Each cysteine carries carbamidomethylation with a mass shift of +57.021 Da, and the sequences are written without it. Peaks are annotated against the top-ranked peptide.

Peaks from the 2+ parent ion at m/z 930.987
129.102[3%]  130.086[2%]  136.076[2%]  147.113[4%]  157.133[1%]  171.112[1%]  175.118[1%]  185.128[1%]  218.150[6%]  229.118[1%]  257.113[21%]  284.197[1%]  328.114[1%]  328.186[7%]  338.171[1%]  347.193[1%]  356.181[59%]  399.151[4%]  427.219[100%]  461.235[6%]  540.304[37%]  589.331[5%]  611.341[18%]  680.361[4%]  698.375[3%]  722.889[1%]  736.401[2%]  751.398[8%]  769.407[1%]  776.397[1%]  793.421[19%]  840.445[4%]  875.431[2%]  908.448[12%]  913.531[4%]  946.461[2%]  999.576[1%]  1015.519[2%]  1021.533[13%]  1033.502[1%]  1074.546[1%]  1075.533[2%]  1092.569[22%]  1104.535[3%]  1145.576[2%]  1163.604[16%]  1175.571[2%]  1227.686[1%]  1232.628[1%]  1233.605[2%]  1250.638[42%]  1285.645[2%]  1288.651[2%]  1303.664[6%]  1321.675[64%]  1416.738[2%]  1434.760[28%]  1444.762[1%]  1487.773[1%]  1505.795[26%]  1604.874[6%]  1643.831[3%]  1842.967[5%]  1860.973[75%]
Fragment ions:
147.113: y1 +K
218.150: y2 +A
347.193: y3 +E
461.235: y4 +N
589.331: y5 +K
736.401: y6 +F
793.421: y7 +G
908.448: y8 +D
1021.533: y9 +L
1092.569: y10 +A
1163.604: y11 +A
1250.638: y12 +S
1321.675: y13 +A
1434.760: y14 +I
1505.795: y15 +A
1604.874: y16 +V
257.113: b2 +[+27.9949]-EV
356.181: b3 +V
427.219: b4 +A
540.304: b5 +I
611.341: b6 +A
698.375: b7 +S
769.407: b8 +A
840.445: b9 +A
1643.831: b16
129.102: y1-H2O
130.086: y1-NH3
776.397: y7-NH3
1075.533: y10-NH3
1232.628: y12-H2O
1233.605: y12-NH3
1303.664: y13-H2O
1416.738: y14-H2O
338.171: b3-H2O
680.361: b7-H2O
751.398: b8-H2O
229.118: a2
328.186: a3
1860.973: precursor
157.133: internal AI-CO
171.112: internal VA
185.128: internal AI
284.197: internal VAI
Hits:
- [+27.9949]-EVVAIASAALDGFKNEAK: good, 90%
Chemical formula: C82H133N21O28 | Calculated monoisotopic mass: 1859.9629 Da | Explained intensity: 94% | Cleavages seen: 16 of 17 | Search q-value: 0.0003 | Observed mass: 1859.959 Da | Residues whose order the peaks leave open: E1-V2

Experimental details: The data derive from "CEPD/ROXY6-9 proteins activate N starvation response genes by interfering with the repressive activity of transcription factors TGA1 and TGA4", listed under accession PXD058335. Sample: Arabidopsis thaliana. Recorded for this sample: strain: Col-0; material: root; treatment: biotin 150 µM, 1 h; extract: streptavidin pull-down of biotinylated proteins. Digestion was done with trypsin. The experiment used Q Exactive HF as its mass spectrometer. Processing: isotope clusters collapsed and converted to charge 1; other peaks left as measured.